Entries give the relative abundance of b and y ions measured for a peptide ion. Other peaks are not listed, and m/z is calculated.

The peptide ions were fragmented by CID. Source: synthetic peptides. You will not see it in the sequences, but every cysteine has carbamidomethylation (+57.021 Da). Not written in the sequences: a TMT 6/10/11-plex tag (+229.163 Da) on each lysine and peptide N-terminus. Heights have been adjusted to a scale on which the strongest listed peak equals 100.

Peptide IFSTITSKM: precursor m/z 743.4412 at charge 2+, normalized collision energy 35
1143.628 = 100 <y8+>
668.916 = 90 <b8++>
695.396 = 61 <y4+>
996.560 = 56 <y7+>
343.254 = 48 <b1+>
678.402 = 36 <b4+>
594.348 = 33 <y3+>
808.480 = 30 <y5+>
490.323 = 28 <b2+>
791.486 = 27 <b5+>
909.528 = 27 <y6+>
577.355 = 19 <b3+>
892.534 = 19 <b6+>
507.316 = 18 <y2+>
979.566 = 8 <b7+>

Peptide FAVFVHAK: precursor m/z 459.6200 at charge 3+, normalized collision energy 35
447.313 = 100 <y2+>
292.690 = 75 <y3++>
793.481 = 66 <b5+>
376.276 = 42 <y1+>
694.413 = 42 <b4+>
584.372 = 36 <y3+>
448.276 = 20 <b2+>
465.292 = 20 <y6++>
547.344 = 18 <b3+>
500.811 = 15 <y7++>
342.224 = 8 <y4++>
377.239 = 7 <b1+>
415.758 = 3 <y5++>
683.440 = 2 <y4+>

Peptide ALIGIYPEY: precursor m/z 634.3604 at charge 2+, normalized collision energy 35
860.544 = 100 <b6+>
408.177 = 72 <y3+>
697.481 = 41 <b5+>
571.240 = 37 <y4+>
1086.640 = 4 <b8+>
527.375 = 3 <b3+>
741.345 = 2 <y6+>
414.291 = 1 <b2+>
584.397 = 1 <b4+>

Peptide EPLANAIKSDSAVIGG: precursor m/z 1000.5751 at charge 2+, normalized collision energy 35
878.006 = 100 <b13++>
934.548 = 98 <b14++>
749.438 = 79 <b10++>
828.472 = 37 <b12++>
1641.937 = 24 <y15+>
963.059 = 14 <b15++>
359.213 = 13 <b1+>
792.953 = 13 <b11++>
938.551 = 11 <b7+>
648.408 = 8 <b8++>
1062.599 = 8 <y9+>
825.467 = 7 <b6+>
1360.763 = 7 <y12+>
640.387 = 6 <b4+>
754.430 = 6 <b5+>
772.946 = 6 <y14++>
821.472 = 5 <y15++>
569.350 = 4 <b3+>
1175.683 = 4 <y10+>
1246.720 = 4 <y11+>
1295.809 = 4 <b8+>
1431.800 = 4 <y13+>
691.924 = 3 <b9++>
456.266 = 2 <b2+>
1497.868 = 2 <b10+>
705.341 = 1 <y8+>
1382.841 = 1 <b9+>

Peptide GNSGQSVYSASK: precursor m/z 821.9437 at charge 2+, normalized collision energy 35
784.440 = 100 <y5+>
673.347 = 50 <b5+>
760.379 = 44 <b6+>
1022.510 = 44 <b8+>
621.377 = 41 <y4+>
859.447 = 41 <b7+>
376.276 = 34 <y1+>
970.541 = 34 <y7+>
1109.542 = 31 <b9+>
463.308 = 28 <y2+>
1155.621 = 28 <y9+>
578.314 = 25 <y9++>
883.509 = 22 <y6+>
1180.580 = 19 <b10+>
1267.612 = 19 <b11+>
534.345 = 16 <y3+>
545.288 = 16 <b4+>
1242.653 = 16 <y10+>
401.235 = 12 <b2+>
488.267 = 12 <b3+>
287.192 = 6 <b1+>
678.852 = 6 <y11++>
1098.599 = 6 <y8+>
1356.696 = 6 <y11+>
549.803 = 3 <y8++>

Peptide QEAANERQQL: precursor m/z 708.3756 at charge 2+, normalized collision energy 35
642.828 = 100 <b9++>
929.480 = 74 <y8+>
872.431 = 68 <b6+>
487.271 = 65 <b2+>
629.346 = 57 <b4+>
544.320 = 51 <y4+>
1058.522 = 48 <y9+>
514.770 = 45 <b7++>
558.308 = 39 <b3+>
358.229 = 35 <b1+>
743.389 = 33 <b5+>
578.799 = 32 <b8++>
858.443 = 25 <y7+>
787.406 = 16 <y6+>
673.363 = 12 <y5+>
1028.532 = 10 <b7+>
260.160 = 3 <y2+>
1156.591 = 2 <b8+>
388.219 = 1 <y3+>
394.206 = 1 <y6++>